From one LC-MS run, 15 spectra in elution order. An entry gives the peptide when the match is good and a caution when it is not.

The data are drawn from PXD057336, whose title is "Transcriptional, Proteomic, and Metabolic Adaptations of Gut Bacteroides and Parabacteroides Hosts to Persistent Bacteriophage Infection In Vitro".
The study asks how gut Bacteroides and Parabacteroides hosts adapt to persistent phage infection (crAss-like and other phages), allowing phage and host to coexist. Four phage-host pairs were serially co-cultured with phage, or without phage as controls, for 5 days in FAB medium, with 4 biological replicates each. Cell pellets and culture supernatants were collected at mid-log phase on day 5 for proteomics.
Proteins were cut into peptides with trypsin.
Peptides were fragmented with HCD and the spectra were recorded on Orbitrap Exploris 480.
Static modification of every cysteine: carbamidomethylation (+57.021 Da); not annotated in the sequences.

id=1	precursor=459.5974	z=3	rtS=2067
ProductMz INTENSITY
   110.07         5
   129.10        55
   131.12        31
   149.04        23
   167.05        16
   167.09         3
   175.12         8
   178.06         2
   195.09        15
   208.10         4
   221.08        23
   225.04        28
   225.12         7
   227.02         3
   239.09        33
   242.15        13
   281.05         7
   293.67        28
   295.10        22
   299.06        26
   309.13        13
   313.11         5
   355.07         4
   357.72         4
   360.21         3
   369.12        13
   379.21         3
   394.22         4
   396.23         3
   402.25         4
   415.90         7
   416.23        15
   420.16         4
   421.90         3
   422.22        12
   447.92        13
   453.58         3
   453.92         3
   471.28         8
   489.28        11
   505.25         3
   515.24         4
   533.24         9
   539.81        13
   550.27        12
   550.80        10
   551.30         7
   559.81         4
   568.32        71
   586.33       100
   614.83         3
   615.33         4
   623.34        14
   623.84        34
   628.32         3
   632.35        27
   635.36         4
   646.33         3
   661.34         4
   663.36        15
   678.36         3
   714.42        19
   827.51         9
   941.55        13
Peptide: LQGHNIKPSVQR
Estimated confidence: 99%
Theoretical neutral mass: 1375.7684 Da; Intensity explained: 56%; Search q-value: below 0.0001
Fragment matches:
m/z 586.33: y5
m/z 568.32: y10²⁺
m/z 623.84: y11-NH3²⁺
m/z 293.67: y5²⁺
m/z 632.35: y11²⁺
m/z 714.42: y6
m/z 195.09: internal GH
m/z 663.36: b6
m/z 623.34: y11-H2O²⁺
m/z 539.81: y9²⁺
m/z 941.55: y8
m/z 309.13: internal GHN
m/z 242.15: b2
m/z 550.27: b5
m/z 422.22: internal GHNI
m/z 489.28: y4
m/z 533.24: b5-NH3
m/z 827.51: y7
m/z 175.12: y1
m/z 471.28: y8²⁺
m/z 225.12: b2-NH3
m/z 110.07: imm(H)
m/z 357.72: y6²⁺
m/z 402.25: y3
m/z 635.36: a6
m/z 559.81: y10-NH3²⁺
m/z 379.21: y10³⁺
m/z 421.90: y11³⁺
m/z 396.23: b7²⁺
m/z 360.21: y9³⁺
m/z 646.33: b6-NH3
m/z 453.92: precursor-NH3³⁺
m/z 167.09: internal GH-CO

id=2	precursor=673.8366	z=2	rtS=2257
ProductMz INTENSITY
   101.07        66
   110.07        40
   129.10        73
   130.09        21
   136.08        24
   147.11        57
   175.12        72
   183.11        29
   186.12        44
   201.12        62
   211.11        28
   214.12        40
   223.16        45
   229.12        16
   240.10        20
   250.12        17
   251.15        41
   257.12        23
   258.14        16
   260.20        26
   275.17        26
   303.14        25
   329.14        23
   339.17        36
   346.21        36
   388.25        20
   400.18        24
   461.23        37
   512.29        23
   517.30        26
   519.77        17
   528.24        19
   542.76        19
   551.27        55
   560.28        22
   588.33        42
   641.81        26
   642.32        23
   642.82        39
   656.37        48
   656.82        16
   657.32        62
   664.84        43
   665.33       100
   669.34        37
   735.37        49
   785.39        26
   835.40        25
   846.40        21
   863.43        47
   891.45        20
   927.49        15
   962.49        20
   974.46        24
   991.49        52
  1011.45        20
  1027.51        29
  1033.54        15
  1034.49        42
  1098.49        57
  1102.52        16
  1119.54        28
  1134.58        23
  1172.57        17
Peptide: YRLEGSEHSIR
Estimated confidence: 90%
Theoretical neutral mass: 1345.6739 Da; Intensity explained: 20%; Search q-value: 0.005
Fragment matches:
m/z 665.33: precursor-NH3²⁺
m/z 175.12: y1
m/z 664.84: precursor-H2O²⁺
m/z 110.07: imm(H)
m/z 1027.51: y9
m/z 785.39: y7
m/z 835.40: b7
m/z 303.14: b2-NH3
m/z 136.08: imm(Y)
m/z 512.29: y4
m/z 1172.57: b10

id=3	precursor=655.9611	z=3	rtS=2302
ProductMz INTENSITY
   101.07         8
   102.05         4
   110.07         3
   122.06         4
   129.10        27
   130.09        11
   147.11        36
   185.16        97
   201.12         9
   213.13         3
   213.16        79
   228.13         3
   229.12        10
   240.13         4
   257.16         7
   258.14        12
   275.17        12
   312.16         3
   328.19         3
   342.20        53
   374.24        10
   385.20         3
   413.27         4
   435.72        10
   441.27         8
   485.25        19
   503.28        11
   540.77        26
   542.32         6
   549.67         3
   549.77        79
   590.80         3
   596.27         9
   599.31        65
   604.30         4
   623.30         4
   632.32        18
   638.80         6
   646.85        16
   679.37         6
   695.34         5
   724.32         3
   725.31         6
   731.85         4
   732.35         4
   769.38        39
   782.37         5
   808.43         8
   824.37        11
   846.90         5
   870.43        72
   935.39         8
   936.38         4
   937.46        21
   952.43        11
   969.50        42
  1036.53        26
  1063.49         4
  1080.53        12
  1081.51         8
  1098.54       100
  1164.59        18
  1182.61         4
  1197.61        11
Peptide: GSEETSVAAAKPSEDNDMK
Estimated confidence: 90%
Theoretical neutral mass: 1964.8633 Da; Intensity explained: 10%; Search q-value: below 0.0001
Fragment matches:
m/z 147.11: y1
m/z 129.10: y1-H2O
m/z 130.09: y1-NH3
m/z 935.39: y8
m/z 638.80: y12²⁺
m/z 782.37: y15²⁺
m/z 846.90: y16²⁺
m/z 102.05: imm(E)
m/z 732.35: y14²⁺ isotope
m/z 731.85: y14²⁺
m/z 1063.49: y9
Further peaks fit a co-eluting peptide: IVEVTHEEVQK (2+, m/z 655.85): b2 213.16, y2 275.17, b3 342.20, b4 441.27, y4 503.28, b5 542.32, y6 769.38, b7 808.43, b10 1164.59, y10 1197.61

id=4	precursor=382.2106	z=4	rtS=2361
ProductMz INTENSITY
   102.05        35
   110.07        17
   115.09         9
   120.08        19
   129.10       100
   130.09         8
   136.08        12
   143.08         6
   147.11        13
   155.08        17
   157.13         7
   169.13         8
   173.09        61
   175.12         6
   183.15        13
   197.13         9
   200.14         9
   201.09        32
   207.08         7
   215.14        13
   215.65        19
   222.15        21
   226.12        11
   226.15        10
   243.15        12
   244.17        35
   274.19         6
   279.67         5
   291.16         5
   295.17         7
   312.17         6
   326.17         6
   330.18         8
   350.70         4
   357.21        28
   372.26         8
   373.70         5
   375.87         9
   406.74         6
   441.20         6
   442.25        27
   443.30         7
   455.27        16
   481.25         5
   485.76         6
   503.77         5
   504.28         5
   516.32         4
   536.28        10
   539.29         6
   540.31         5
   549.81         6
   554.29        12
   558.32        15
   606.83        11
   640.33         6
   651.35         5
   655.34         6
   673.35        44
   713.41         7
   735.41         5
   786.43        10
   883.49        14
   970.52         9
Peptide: AELNKSPLDDAKPK
Estimated confidence: 99%
Theoretical neutral mass: 1524.8148 Da; Intensity explained: 63%; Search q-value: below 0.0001
Fragment matches:
m/z 129.10: y1-H2O
m/z 173.09: a2
m/z 673.35: y6
m/z 102.05: imm(E)
m/z 244.17: y2
m/z 201.09: b2
m/z 442.25: y8²⁺
m/z 222.15: y4²⁺
m/z 558.32: y5
m/z 883.49: y8
m/z 147.11: y1
m/z 243.15: internal NK
m/z 606.83: y11²⁺
m/z 226.15: y2-H2O
m/z 786.43: y7
m/z 970.52: y9
m/z 200.14: internal AK
m/z 372.26: y3
m/z 330.18: internal NKS
m/z 130.09: y1-NH3
m/z 443.30: y4
m/z 295.17: y8³⁺
m/z 326.17: internal PLD
m/z 485.76: y9²⁺
m/z 441.20: internal PLDD
m/z 655.34: y6-H2O
m/z 539.29: b5-NH3
m/z 549.81: y10²⁺
m/z 640.33: internal PLDDAK
m/z 279.67: y5²⁺
m/z 540.31: y5-H2O

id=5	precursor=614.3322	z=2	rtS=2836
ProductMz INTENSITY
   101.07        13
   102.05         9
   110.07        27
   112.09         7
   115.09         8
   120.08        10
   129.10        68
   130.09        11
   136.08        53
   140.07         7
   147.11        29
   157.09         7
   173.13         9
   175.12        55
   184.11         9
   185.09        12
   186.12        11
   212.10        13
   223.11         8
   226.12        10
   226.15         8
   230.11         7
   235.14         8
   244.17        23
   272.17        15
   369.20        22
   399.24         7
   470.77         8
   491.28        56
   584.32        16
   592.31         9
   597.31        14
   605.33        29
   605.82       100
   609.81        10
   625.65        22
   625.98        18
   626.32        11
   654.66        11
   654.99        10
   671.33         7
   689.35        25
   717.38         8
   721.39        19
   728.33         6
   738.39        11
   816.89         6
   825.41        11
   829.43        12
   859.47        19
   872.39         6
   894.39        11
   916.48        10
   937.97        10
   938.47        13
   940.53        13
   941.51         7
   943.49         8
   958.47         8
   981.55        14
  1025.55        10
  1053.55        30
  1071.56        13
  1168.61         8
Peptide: RLELAFEGHR
Estimated confidence: 99%
Theoretical neutral mass: 1226.6520 Da; Intensity explained: 34%; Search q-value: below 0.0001
Fragment matches:
m/z 605.82: precursor-NH3²⁺
m/z 175.12: y1
m/z 1053.55: b9
m/z 605.33: precursor-H2O²⁺
m/z 110.07: imm(H)
m/z 369.20: y3
m/z 859.47: b7
m/z 1071.56: y9
m/z 829.43: y7
m/z 916.48: b8
m/z 120.08: imm(F)
m/z 1025.55: a9
m/z 102.05: imm(E)
m/z 958.47: y8
m/z 399.24: b3
m/z 112.09: imm(R-NH3)

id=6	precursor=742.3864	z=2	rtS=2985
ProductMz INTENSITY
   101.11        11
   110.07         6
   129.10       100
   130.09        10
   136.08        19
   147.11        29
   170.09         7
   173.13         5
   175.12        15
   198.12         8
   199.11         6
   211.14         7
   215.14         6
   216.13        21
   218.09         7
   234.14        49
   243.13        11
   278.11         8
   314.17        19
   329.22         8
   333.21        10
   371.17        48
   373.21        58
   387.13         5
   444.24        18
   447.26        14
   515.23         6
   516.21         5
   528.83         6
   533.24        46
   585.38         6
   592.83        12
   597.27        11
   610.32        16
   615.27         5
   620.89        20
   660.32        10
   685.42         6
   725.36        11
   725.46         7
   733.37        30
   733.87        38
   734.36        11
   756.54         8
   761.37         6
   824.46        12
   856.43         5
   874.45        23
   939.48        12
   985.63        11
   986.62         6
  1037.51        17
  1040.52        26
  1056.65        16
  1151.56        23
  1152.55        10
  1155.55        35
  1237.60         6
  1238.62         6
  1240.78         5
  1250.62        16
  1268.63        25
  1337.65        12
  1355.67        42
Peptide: KSIDTDTLYNVSK
Estimated confidence: 99%
Theoretical neutral mass: 1482.7566 Da; Intensity explained: 62%; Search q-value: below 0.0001
Fragment matches:
m/z 129.10: y1-H2O
m/z 234.14: y2
m/z 1355.67: y12
m/z 733.87: precursor-NH3²⁺
m/z 1155.55: y10
m/z 733.37: precursor-H2O²⁺
m/z 147.11: y1
m/z 1040.52: y9
m/z 1268.63: y11
m/z 1151.56: b10
m/z 874.45: b8
m/z 216.13: b2
m/z 136.08: imm(Y)
m/z 444.24: b4
m/z 1037.51: b9
m/z 610.32: y5
m/z 1250.62: b11
m/z 447.26: y4
m/z 939.48: y8
m/z 1337.65: b12
m/z 824.46: y7
m/z 101.11: a1
m/z 660.32: b6
m/z 333.21: y3
m/z 130.09: y1-NH3
m/z 198.12: b2-H2O
m/z 278.11: internal YN
m/z 329.22: b3
m/z 199.11: b2-NH3
m/z 761.37: b7
m/z 215.14: internal TL
Further peaks fit a co-eluting peptide: LEALANDKVILKR (2+, m/z 741.95): y1 175.12, b2 243.13, b3 314.17, y6 756.54, y9 1056.65, y11 1240.78

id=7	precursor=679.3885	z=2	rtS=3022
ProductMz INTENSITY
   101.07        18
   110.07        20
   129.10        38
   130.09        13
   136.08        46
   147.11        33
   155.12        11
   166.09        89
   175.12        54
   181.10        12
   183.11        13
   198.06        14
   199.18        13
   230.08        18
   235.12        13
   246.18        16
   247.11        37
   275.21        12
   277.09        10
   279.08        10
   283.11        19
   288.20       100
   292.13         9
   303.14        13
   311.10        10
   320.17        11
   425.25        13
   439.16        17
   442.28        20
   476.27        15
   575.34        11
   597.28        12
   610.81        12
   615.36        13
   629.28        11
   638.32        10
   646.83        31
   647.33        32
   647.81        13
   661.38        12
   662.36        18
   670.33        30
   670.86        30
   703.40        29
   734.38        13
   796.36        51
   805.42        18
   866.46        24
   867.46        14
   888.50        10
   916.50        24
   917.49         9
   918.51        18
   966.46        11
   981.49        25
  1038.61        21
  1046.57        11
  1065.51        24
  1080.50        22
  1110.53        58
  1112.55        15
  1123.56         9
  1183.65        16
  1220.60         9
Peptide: YRQQLNIPVAR
Estimated confidence: 90%
Theoretical neutral mass: 1356.7626 Da; Intensity explained: 20%; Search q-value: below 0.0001
Fragment matches:
m/z 175.12: y1
m/z 136.08: imm(Y)
m/z 670.86: precursor-NH3²⁺
m/z 916.50: b7
m/z 1038.61: y9
m/z 442.28: y4
m/z 101.07: imm(Q)
m/z 1183.65: b10
m/z 303.14: b2-NH3
m/z 425.25: y4-NH3
m/z 320.17: b2
m/z 888.50: a7
Further peaks fit a co-eluting peptide: VM(+15.99)EDYGAVTEVK (2+, m/z 678.82): y1 147.11, y2 246.18, b2 247.11, y4 476.27, y5 575.34, y7 703.40, y8 866.46, y9 981.49, y10 1110.53

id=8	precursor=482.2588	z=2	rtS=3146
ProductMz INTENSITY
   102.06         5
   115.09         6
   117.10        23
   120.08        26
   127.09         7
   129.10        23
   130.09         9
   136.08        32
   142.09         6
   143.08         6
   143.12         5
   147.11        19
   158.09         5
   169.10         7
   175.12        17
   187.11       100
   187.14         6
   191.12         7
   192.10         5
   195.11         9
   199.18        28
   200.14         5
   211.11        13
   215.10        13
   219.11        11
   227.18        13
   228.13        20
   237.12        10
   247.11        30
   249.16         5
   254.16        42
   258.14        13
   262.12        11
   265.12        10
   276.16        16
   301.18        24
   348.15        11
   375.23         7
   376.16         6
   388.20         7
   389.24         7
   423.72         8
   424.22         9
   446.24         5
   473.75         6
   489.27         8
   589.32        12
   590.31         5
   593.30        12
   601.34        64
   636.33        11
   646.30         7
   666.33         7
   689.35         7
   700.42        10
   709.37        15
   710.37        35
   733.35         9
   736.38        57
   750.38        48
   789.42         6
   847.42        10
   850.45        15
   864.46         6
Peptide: VQFAEIEK
Estimated confidence: 99%
Theoretical neutral mass: 962.5073 Da; Intensity explained: 27%; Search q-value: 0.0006
Fragment matches:
m/z 736.38: y6
m/z 120.08: imm(F)
m/z 129.10: y1-H2O
m/z 228.13: b2
m/z 147.11: y1
m/z 276.16: y2
m/z 211.11: b2-NH3
m/z 258.14: y2-H2O
m/z 589.32: y5
m/z 348.15: internal FAE
m/z 847.42: y7-NH3
m/z 130.09: y1-NH3
m/z 423.72: y7-H2O²⁺
m/z 389.24: y3
m/z 473.75: precursor-NH3²⁺
m/z 200.14: a2
m/z 446.24: b4
m/z 102.06: imm(E)
Further peaks fit a co-eluting peptide: DVNFNVEK (2+, m/z 482.74): b2 215.10, y3 375.23, y4 489.27, y5 636.33, y6 750.38

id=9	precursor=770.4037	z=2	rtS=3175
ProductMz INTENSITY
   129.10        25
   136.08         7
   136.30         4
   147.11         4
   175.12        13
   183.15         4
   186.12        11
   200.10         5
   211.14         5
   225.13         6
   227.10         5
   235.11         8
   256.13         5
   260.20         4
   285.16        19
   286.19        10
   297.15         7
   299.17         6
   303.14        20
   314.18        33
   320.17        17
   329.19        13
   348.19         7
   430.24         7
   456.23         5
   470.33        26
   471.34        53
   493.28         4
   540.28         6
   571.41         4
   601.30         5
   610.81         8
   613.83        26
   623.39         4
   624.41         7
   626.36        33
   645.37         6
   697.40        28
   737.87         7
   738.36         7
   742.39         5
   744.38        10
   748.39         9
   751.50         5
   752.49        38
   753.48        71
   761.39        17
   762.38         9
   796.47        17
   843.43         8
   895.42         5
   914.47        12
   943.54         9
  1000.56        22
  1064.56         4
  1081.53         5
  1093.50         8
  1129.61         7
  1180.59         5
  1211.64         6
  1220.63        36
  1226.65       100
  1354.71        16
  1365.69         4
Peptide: YRPTTFESVVGQR
Estimated confidence: 90%
Theoretical neutral mass: 1538.7841 Da; Intensity explained: 23%; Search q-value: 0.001
Fragment matches:
m/z 1220.63: y11
m/z 314.18: y6-H2O²⁺
m/z 303.14: b2-NH3
m/z 285.16: internal VGQ
m/z 761.39: precursor-H2O²⁺
m/z 320.17: b2
m/z 175.12: y1
m/z 748.39: b6-H2O
m/z 610.81: y11²⁺
m/z 136.08: imm(Y)
m/z 645.37: y6
m/z 1180.59: b10
m/z 601.30: b5-H2O
m/z 895.42: b7
m/z 1081.53: b9
m/z 1365.69: b12
Further peaks fit a co-eluting peptide: GKGAPEGFVAPVTPGR (2+, m/z 770.42): b2 186.12, y3 329.19, y4 430.24, b6 540.28, y6 626.36, y7 697.40, y8 796.47, b9 843.43, b10 914.47, y9 943.54, y10 1000.56, y11 1129.61, b13 1211.64, y12 1226.65, y14 1354.71

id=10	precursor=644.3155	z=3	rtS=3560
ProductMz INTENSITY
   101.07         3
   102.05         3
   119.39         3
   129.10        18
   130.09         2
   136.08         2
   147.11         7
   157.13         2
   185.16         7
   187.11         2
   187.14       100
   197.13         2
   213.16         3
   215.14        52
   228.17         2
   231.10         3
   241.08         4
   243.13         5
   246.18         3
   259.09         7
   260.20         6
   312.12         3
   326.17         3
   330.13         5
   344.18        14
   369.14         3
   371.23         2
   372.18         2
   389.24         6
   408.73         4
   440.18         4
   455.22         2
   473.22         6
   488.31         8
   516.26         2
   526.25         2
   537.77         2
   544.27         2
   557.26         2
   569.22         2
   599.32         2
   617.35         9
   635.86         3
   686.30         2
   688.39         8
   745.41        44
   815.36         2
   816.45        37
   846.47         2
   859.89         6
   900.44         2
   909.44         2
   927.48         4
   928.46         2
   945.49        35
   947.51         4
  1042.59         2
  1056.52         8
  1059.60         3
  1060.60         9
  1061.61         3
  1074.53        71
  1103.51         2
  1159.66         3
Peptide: YIYIDTSDAEAAEDLIK via the M+1 peak
Estimated confidence: 90%
Theoretical neutral mass: 1928.9255 Da; Intensity explained: 43%
Fragment matches:
m/z 187.14: y3²⁺
m/z 1074.53: y10
m/z 129.10: y1-H2O
m/z 617.35: y5
m/z 1056.52: y10-H2O
m/z 688.39: y6
m/z 488.31: y4
m/z 147.11: y1
m/z 260.20: y2
m/z 102.05: imm(E)
m/z 130.09: y1-NH3
m/z 537.77: y10²⁺
m/z 136.08: imm(Y)
Further peaks fit a co-eluting peptide: TLEEAGAEVELK (2+, m/z 644.83): b2 215.14, b3 344.18, y3 389.24, b4 473.22, y7 745.41, y8 816.45, b9 900.44, y9 945.49

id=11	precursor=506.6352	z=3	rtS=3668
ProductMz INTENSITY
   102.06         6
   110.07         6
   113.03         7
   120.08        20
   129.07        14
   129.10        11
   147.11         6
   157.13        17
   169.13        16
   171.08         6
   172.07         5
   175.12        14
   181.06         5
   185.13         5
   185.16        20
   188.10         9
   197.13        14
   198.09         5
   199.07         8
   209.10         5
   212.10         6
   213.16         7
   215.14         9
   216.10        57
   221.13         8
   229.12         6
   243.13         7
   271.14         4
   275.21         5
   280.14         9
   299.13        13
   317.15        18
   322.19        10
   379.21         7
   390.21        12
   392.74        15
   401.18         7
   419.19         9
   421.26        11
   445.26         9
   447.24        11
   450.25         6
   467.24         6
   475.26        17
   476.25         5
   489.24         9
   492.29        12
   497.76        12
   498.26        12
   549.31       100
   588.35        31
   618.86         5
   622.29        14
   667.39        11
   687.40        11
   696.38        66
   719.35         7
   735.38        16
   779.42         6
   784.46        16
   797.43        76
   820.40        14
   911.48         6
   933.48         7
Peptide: AIPTLYLLDKDKK
Estimated confidence: 90%
Theoretical neutral mass: 1516.8865 Da; Intensity explained: 9%; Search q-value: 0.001
Fragment matches:
m/z 157.13: a2
m/z 421.26: y7-H2O²⁺
m/z 129.10: y1-H2O
m/z 667.39: y11²⁺
m/z 445.26: y11³⁺
m/z 147.11: y1
m/z 185.13: b2
m/z 275.21: y2
m/z 618.86: y10²⁺
Further peaks fit a co-eluting peptide: TNTFGAVFR (2+, m/z 506.76): y1 175.12, b2 216.10, b3 317.15, y2 322.19, y4 492.29, y5 549.31, y6 696.38, y7 797.43, y8 911.48

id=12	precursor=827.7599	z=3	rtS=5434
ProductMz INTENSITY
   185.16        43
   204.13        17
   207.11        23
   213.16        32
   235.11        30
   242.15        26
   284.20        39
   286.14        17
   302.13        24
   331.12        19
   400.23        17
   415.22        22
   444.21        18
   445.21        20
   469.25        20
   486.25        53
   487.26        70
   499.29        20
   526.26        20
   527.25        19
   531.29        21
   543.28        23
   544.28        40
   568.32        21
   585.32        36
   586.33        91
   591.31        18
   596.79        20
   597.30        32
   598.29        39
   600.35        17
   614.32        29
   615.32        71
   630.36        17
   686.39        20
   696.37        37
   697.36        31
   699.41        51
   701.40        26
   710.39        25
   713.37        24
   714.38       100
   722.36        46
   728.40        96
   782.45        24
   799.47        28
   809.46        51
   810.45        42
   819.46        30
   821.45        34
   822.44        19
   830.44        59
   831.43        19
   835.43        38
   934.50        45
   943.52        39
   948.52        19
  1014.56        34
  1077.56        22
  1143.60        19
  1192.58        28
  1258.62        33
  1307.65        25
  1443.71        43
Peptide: VDHKLEVPSDEANLDGLNFLAGK
Estimated confidence: 60%
Competing matches: another sequence or form 40%
Fragment matches:
m/z 934.50: y9
m/z 821.45: b7
m/z 819.46: y8
m/z 1143.60: y11-H2O
m/z 204.13: y2
Further peaks fit a co-eluting peptide: VIGQDEAIEAVADAVR (2+, m/z 828.43): b2 213.16, y5 531.29, y6 630.36, y7 701.40, y8 830.44, y9 943.52, y10 1014.56, y12 1258.62, y14 1443.71

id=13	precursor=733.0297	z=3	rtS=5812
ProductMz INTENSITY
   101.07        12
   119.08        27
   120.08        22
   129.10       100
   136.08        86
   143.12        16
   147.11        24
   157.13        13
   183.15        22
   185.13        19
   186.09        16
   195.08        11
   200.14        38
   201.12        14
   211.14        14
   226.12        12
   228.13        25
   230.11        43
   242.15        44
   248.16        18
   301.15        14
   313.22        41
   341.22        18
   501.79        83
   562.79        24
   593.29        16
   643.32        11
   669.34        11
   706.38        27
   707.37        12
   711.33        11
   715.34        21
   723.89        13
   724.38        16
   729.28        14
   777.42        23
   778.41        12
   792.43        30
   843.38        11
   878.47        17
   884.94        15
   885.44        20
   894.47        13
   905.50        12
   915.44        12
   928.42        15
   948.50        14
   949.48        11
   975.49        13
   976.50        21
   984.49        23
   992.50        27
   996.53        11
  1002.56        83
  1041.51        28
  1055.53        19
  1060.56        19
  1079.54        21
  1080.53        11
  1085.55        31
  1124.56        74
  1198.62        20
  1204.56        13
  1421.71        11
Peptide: TQAQSFINDIMDDAKLTASK
Estimated confidence: 90%
Theoretical neutral mass: 2196.0732 Da; Intensity explained: 22%; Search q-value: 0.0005
Fragment matches:
m/z 129.10: y1-H2O
m/z 230.11: b2
m/z 147.11: y1
m/z 984.49: y18²⁺
m/z 120.08: imm(F)
m/z 1079.54: y10
m/z 885.44: y16²⁺ isotope
m/z 884.94: y16²⁺
m/z 301.15: b3
m/z 948.50: y9
m/z 975.49: y18-H2O²⁺
m/z 101.07: imm(Q)
m/z 1421.71: y13
Further peaks fit a co-eluting peptide: AKPGAVCEDLYNTAIDMVTK (3+, m/z 732.69): b2 200.14, y2 248.16, y5 593.29, y6 706.38, y7 777.42, y8 878.47, b9 928.42, y9 992.50, b10 1041.51

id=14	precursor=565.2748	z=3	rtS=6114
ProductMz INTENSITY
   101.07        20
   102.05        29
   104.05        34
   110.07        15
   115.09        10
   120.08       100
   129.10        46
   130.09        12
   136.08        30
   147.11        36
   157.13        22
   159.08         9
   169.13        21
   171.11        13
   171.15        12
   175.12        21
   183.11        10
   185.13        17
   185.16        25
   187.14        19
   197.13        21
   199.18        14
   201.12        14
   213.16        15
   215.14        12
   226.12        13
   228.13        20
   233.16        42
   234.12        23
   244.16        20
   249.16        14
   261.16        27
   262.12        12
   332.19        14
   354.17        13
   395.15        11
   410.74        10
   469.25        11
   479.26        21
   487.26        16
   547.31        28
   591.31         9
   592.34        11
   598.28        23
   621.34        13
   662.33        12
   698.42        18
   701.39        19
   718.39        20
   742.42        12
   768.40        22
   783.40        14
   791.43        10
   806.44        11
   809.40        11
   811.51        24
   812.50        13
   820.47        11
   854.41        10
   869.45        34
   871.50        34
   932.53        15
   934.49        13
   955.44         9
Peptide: APTAQEIEDM(+15.99)LFANK
Estimated confidence: 99%
Theoretical neutral mass: 1692.8029 Da; Intensity explained: 32%; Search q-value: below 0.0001; Source protein: Bifunctional purine biosynthesis protein PurH (purH, A0A139KVE4)
Fragment matches:
m/z 120.08: imm(F)
m/z 129.10: y1-H2O
m/z 147.11: y1
m/z 104.05: imm(M)
m/z 102.05: imm(E)
m/z 261.16: y2
m/z 598.28: b6
m/z 479.26: y4
m/z 101.07: imm(Q)
m/z 332.19: y3
m/z 130.09: y1-NH3
m/z 592.34: y5
m/z 469.25: b5
m/z 854.41: y7
m/z 955.44: b9

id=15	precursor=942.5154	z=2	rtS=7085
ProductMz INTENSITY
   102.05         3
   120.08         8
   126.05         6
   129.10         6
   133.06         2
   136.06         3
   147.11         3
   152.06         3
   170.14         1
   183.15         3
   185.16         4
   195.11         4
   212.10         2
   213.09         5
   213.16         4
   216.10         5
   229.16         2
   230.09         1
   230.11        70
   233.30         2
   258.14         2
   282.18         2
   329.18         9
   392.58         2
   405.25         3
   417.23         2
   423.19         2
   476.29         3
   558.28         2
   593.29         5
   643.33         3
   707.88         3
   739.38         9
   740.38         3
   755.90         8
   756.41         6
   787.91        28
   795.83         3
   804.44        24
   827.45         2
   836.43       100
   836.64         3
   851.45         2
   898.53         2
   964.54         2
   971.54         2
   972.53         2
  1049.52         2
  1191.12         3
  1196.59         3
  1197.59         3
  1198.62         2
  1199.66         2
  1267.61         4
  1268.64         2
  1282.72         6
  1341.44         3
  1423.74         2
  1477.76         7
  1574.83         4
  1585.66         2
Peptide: LVPPPLAFEVLDAVM(+15.99)EK
Estimated confidence: 99%
Theoretical neutral mass: 1883.0114 Da; Intensity explained: 56%; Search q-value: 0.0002
Fragment matches:
m/z 836.43: y15²⁺
m/z 787.91: y14²⁺
m/z 804.44: y15-CH4SO²⁺
m/z 739.38: y13²⁺
m/z 120.08: imm(F)
m/z 1477.76: y13
m/z 129.10: y1-H2O
m/z 593.29: y5
m/z 185.16: a2
m/z 195.11: internal PP
m/z 1574.83: y14
m/z 213.16: b2
m/z 1267.61: y11
m/z 405.25: internal PPPL
m/z 102.05: imm(E)
m/z 476.29: internal PPPLA
m/z 147.11: y1
m/z 1197.59: y10 isotope
m/z 1196.59: y10
m/z 1049.52: y9
m/z 282.18: internal PLA
m/z 964.54: b9
m/z 423.19: y3
m/z 258.14: y2-H2O